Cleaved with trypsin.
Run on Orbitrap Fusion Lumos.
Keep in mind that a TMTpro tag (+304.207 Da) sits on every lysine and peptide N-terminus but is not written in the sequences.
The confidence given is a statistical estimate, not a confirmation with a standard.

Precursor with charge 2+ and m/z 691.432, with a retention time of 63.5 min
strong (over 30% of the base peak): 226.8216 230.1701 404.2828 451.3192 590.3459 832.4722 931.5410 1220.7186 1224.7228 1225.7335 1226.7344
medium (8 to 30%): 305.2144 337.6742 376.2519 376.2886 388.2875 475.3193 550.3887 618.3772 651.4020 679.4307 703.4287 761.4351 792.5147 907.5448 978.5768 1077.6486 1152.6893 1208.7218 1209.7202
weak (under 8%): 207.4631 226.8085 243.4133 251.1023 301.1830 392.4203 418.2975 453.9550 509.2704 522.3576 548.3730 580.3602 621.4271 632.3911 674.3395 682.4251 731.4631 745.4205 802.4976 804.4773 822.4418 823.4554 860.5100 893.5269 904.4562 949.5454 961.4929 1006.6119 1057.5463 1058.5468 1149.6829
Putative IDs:
* VADLEVK (0.99)
Mods: only the fixed ones
Intensity explained: 40%
Bonds covered: 6 of 6
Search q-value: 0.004
Precursor neutral mass: 1380.849 Da
Annotated peaks: 305.2144 -> whole tag, 376.2886 -> a1, 404.2828 -> b1, 451.3192 -> y1, 475.3193 -> b2, 550.3887 -> y2, 590.3459 -> b3, 679.4307 -> y3, 682.4251 -> precursor-18^2, 703.4287 -> b4, 792.5147 -> y4, 804.4773 -> a5, 832.4722 -> b5, 907.5448 -> y5, 931.5410 -> b6, 978.5768 -> y6